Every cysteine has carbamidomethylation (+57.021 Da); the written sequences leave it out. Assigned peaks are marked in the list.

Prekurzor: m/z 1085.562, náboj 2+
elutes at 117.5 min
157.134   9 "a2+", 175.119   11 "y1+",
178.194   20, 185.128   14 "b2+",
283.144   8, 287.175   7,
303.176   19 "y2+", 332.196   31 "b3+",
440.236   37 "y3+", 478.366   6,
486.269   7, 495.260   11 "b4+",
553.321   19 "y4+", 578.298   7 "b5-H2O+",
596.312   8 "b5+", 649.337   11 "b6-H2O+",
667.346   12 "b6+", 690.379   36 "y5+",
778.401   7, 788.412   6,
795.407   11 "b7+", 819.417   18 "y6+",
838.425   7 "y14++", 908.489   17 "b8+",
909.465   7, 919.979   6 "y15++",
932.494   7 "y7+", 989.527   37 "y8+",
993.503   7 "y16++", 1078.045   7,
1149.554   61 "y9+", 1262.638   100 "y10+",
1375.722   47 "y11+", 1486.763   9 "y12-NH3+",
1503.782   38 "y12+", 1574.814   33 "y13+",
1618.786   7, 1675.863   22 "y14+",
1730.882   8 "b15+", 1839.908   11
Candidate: ALFYTAQIICGLEHLHQR
Posterior probability: 0.99
Molecular formula: C98H152N28O26S | Theoretical neutral mass: 2169.1153 Da | Share of listed intensity explained: 87% | Cleavages seen: 16 of 17 | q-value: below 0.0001 | From protein: Rhodopsin kinase GRK1 (GRK1, Q15835) | Residues the ladder does not order: A1-L2

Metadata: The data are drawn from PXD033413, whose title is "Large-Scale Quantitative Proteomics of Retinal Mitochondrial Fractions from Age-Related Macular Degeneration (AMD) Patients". Origin (species): Homo sapiens. Conditions of this sample: material: retinal pigment epithelium, organelle-enriched fraction; clinical group: early AMD (Minnesota Grading System stage 2). The digesting enzyme was trypsin. The peptides were measured on Orbitrap Fusion Lumos.